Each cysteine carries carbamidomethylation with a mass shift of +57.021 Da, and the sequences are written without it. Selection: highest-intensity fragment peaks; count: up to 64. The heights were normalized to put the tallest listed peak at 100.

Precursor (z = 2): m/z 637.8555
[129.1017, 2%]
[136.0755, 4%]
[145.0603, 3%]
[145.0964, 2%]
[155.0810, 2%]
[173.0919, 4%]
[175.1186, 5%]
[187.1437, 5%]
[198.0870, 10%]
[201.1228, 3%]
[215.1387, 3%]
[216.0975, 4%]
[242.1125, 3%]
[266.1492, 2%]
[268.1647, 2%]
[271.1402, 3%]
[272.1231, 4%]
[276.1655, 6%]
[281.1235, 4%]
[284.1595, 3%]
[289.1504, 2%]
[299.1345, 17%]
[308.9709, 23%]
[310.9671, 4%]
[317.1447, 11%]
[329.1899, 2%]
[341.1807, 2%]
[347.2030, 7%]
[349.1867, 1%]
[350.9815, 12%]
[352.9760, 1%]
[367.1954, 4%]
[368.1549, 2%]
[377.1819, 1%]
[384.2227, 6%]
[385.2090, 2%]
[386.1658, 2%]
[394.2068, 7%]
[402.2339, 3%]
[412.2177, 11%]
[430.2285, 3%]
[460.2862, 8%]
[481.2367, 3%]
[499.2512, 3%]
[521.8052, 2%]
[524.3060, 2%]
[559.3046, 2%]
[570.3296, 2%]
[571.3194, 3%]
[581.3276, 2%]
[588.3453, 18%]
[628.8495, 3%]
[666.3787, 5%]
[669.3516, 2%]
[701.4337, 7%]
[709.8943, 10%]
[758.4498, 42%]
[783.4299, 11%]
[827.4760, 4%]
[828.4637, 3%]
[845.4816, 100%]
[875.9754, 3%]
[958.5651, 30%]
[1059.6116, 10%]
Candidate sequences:
* GSATLSGIQLATR: 99%
Theoretical neutral mass: 1273.6990 Da | Bonds covered: 11 of 12
Matched peaks:
m/z 845.4816: y8
m/z 758.4498: y7
m/z 958.5651: y9
m/z 588.3453: y5
m/z 299.1345: b4-H2O
m/z 412.2177: b5-H2O
m/z 317.1447: b4
m/z 198.0870: b3-H2O
m/z 1059.6116: y10
m/z 460.2862: y4
m/z 701.4337: y6
m/z 347.2030: y3
m/z 276.1655: y2
m/z 187.1437: internal TL-CO
m/z 175.1186: y1
m/z 173.0919: internal AT
m/z 216.0975: b3
m/z 827.4760: y8-H2O
m/z 215.1387: internal TL
m/z 402.2339: a5
m/z 430.2285: b5
m/z 145.0603: b2
m/z 499.2512: b6-H2O
m/z 571.3194: y5-NH3
m/z 628.8495: p-H2O^2
m/z 201.1228: internal LS
m/z 145.0964: internal AT-CO
m/z 155.0810: internal AT-H2O
m/z 570.3296: y5-H2O
m/z 289.1504: a4
m/z 329.1899: y3-H2O
m/z 669.3516: b8-H2O

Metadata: Organism(s): Homo sapiens. Fragmented by HCD.